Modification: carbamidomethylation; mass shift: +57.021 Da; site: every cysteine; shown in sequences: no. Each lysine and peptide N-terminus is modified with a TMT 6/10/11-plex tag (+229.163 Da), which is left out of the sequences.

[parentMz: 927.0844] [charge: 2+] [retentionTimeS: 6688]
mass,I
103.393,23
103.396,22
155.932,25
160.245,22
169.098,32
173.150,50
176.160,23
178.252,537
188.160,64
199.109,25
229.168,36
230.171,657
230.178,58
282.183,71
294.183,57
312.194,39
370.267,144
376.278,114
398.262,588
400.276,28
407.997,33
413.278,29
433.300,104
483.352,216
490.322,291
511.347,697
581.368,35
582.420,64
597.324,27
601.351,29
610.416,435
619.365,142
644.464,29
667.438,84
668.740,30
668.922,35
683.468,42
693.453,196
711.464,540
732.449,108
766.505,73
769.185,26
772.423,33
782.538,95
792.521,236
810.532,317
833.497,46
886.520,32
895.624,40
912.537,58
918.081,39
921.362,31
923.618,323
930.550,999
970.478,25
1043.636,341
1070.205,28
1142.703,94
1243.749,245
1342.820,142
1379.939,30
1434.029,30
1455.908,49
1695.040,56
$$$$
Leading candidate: PAIVTVLPTLEGGK
Certainty: firm
Close rivals: -
Modifications: only the fixed ones
Calculated mass: 1852.1439 Da
Precursor error: +5.6 ppm
Intensity explained: 82%
Bonds covered: 12 of 13
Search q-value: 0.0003
Species: Desulfitobacterium hafniense
Precursor neutral mass: 1852.154 Da
Order not fixed by the main ion series: P1-A2
Fragment ions: y7 at 930.55; b3 at 511.35; cleaved tag at 230.17; b2 at 398.26; b5 at 711.46; b4 at 610.42; y8 at 1043.64; b7 at 923.62; b6 at 810.53; y3 at 490.32; y10 at 1243.75; b6-H2O at 792.52; a3 at 483.35; b5-H2O at 693.45; a2 at 370.27; y11 at 1342.82; y4 at 619.37; y1 at 376.28; y5 at 732.45; y2 at 433.30; a6 at 782.54; y9 at 1142.70; a4 at 582.42; y7-H2O at 912.54; int LPT-H2O at 294.18; y12 at 1455.91; y6 at 833.50; a5 at 683.47; a7 at 895.62; prec-H2O(2+) at 918.08; int LPT at 312.19; int IVTV at 413.28; y4-H2O at 601.35; int PT at 199.11

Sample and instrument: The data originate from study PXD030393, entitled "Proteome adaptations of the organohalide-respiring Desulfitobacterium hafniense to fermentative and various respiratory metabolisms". Source species: Desulfitobacterium hafniense DCB-2. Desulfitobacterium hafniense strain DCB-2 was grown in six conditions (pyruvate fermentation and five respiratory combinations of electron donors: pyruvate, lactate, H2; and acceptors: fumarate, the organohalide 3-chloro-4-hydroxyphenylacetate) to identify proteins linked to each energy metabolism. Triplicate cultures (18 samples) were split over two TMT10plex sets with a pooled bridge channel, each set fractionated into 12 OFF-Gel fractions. Proteolysis: trypsin. Spectra were acquired by HCD fragmentation; the instrument was Orbitrap Fusion Lumos.